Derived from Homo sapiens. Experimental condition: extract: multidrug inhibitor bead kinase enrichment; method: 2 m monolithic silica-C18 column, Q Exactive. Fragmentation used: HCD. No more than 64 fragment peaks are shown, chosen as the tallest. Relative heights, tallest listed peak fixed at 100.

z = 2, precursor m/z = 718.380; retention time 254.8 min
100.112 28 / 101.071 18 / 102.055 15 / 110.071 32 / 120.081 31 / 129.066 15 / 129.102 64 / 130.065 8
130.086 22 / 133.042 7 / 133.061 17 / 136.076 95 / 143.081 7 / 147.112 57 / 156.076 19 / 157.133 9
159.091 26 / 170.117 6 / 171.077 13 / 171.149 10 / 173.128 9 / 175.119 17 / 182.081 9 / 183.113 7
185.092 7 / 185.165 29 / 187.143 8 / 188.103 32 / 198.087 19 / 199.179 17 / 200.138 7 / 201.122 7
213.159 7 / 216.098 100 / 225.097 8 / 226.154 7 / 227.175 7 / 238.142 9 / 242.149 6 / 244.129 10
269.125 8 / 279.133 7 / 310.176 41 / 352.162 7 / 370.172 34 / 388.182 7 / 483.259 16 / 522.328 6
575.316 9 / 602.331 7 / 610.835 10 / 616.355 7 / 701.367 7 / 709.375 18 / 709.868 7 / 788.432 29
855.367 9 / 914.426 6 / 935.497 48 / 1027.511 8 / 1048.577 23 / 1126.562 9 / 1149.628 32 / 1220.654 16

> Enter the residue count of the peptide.
Length: 12 residues.

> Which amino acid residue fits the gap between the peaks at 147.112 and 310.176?
Delta = 163.064; match: tyrosine (Y) (residue mass 163.063).

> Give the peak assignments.
102.06: immonium E
110.07: immonium H
120.08: immonium F
129.10: y1-H2O
130.09: y1-NH3
136.08: immonium Y
147.11: y1
185.17: int. LV-CO
188.10: a2
198.09: b2-H2O
213.16: int. LV
216.10: b2
269.13: b3-H2O
310.18: y2
370.17: b4-H2O
388.18: b4
483.26: b5-H2O
522.33: y4
575.32: y9^2+
610.84: y10^2+
709.38: parent-H2O^2+
709.87: parent-NH3^2+
788.43: y6
914.43: b8
935.50: y7
1027.51: b9
1048.58: y8
1149.63: y9
1220.65: y10

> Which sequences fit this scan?
NTATIFHELVYK (high, 99%)

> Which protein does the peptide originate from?
Serine/threonine-protein kinase TBK1 (TBK1, Q9UHD2), residues 330 to 341.

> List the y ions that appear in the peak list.
y1, y2, y4, y6, y7, y8, y9 and y10.

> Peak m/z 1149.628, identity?
At m/z 1149.628 the ion is y9, which denotes the last 9 residues (TIFHELVYK), charge 1+.